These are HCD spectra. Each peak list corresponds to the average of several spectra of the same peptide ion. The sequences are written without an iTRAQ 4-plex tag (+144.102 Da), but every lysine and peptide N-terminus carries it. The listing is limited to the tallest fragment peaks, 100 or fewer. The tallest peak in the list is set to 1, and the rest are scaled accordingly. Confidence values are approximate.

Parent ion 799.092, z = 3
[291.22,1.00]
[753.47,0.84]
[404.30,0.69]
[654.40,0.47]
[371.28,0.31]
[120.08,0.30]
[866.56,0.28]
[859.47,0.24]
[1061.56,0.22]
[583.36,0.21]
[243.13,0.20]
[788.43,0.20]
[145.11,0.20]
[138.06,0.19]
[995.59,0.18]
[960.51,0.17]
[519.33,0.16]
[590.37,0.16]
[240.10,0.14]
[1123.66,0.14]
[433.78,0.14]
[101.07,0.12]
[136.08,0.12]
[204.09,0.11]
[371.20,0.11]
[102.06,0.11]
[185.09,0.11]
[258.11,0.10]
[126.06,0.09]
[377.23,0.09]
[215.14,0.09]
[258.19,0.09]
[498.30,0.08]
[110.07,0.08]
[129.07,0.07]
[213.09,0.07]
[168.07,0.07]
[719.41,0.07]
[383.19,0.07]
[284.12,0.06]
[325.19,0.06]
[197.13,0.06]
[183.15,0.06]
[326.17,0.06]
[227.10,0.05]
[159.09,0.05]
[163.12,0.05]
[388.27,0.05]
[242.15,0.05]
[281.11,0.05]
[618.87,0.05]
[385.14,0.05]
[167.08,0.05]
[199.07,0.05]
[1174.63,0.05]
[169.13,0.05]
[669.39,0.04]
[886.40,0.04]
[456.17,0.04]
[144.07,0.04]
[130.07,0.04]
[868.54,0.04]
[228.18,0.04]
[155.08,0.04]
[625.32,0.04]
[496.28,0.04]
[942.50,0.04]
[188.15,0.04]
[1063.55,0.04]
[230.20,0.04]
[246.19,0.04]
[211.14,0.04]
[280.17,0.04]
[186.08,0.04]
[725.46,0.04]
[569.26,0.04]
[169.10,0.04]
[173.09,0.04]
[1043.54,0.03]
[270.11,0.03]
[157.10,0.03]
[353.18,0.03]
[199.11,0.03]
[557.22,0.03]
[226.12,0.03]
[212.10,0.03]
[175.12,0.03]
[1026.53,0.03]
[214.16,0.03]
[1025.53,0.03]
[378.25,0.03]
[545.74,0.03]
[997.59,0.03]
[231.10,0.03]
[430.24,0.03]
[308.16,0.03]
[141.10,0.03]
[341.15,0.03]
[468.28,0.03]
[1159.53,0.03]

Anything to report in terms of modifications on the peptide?
Yes, the following: phosphorylation on S14.

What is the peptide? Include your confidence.
LLPDAVLEQLTTAS(+79.97)EADIK
Estimated confidence: firm

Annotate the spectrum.
y1 (291.22), b6 (753.47), y2 (404.30), b5 (654.40), b2 (371.28), b7 (866.56), y7-H3PO4 (859.47), y9-H3PO4 (1061.56), b4 (583.36), LE internal (243.13), y6-H3PO4 (788.43), cleaved tag (145.11), b8 (995.59), y8-H3PO4 (960.51), y3 (519.33), y4 (590.37), EQ-H2O internal (240.10), b9 (1123.66), immonium Q (101.07), LEQ internal (371.20), immonium E (102.06), PD-CO internal (185.09), EQ internal (258.11), LT internal (215.14), b1 (258.19), PD internal (213.09), y5 (719.41), PDAV internal (383.19), PDA internal (284.12), LT-H2O internal (197.13), LP-CO internal (183.15), LPD internal (326.17), QL internal (242.15), y6 (886.40), TA-H2O internal (155.08), PDAVLE internal (625.32), PDAVL internal (496.28), a1 (230.20), LP internal (211.14), a6 (725.46), TA internal (173.09), LEQ-H2O internal (353.18), QL-CO internal (214.16), y7-H3PO4++ (430.24), y9 (1159.53)

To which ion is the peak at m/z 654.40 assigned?
m/z 654.40 corresponds to b5, i.e. the first 5 residues (LLPDA), charge 1+.

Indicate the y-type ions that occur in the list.
y1, y2, y3, y4, y5, y6 and y9.